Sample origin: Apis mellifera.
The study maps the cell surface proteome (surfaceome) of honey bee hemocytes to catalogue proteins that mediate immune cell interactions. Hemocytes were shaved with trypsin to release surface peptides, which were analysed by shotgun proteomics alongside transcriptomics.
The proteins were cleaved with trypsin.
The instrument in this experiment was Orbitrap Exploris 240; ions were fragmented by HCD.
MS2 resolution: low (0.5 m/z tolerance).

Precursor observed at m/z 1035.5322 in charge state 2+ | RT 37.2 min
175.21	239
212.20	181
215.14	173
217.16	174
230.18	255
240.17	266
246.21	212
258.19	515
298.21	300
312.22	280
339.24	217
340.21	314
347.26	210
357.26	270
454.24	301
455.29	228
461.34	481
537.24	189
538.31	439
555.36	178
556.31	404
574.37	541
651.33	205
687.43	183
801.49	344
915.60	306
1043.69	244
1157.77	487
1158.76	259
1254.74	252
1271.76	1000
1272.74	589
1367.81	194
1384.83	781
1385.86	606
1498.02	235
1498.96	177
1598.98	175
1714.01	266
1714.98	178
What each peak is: 175.21 = y1, 230.18 = a2, 240.17 = b2-H2O, 246.21 = y2, 258.19 = b2, 339.24 = b3-H2O, 340.21 = b3-NH3, 347.26 = y3, 357.26 = b3, 454.24 = b4-H2O, 461.34 = y4, 555.36 = b5-H2O, 556.31 = b5-NH3, 574.37 = y5, 687.43 = y6, 801.49 = y7, 915.60 = y8, 1043.69 = y9, 1157.77 = y10, 1158.76 = y10 iso1, 1254.74 = y11-NH3, 1271.76 = y11, 1272.74 = y11 iso1, 1367.81 = y12-NH3, 1384.83 = y12, 1385.86 = y12 iso1, 1498.02 = y13, 1498.96 = y13 iso1, 1598.98 = y14, 1714.01 = y15, 1714.98 = y15 iso1
Suggested sequence: QEVDTLLNNQNNILNTAR - 99%
Molecular formula: C85H144N28O32 | Monoisotopic mass: 2069.0501 Da | Error: -0.1 ppm | Share of listed intensity explained: 83% | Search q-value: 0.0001 | Source protein: Protein ERGIC-53 (550798, A0A7M7LRS3) | Position in protein: 380-397 | Species: Apis mellifera